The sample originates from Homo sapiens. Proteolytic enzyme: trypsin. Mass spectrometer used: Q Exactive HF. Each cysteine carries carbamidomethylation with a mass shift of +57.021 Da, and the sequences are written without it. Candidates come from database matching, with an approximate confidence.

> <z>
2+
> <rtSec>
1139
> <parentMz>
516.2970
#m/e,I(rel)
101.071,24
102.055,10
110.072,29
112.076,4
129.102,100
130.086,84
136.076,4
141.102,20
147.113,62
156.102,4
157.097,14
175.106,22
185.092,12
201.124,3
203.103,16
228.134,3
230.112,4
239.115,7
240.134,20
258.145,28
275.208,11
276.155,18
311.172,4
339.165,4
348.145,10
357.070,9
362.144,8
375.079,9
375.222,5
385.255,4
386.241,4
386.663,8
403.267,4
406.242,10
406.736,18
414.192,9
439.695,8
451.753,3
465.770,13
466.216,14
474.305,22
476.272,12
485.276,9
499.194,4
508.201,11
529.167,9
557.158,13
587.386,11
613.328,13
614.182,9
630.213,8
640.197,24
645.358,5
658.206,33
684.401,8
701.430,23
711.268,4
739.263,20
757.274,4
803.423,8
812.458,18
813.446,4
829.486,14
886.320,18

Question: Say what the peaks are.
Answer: {"101.071": "immonium Q", "129.102": "y1-H2O", "130.086": "y1-NH3", "147.113": "y1", "175.106": "a2", "185.092": "b2-H2O", "203.103": "b2", "275.208": "y2", "385.255": "y3-H2O", "386.241": "y3-NH3", "403.267": "y3", "406.736": "y7-NH3^2", "465.770": "y8^2", "474.305": "y4", "587.386": "y5", "684.401": "y6-NH3", "701.430": "y6", "812.458": "y7-NH3", "829.486": "y7"}

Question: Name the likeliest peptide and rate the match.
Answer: TTQNLAQKK [firm]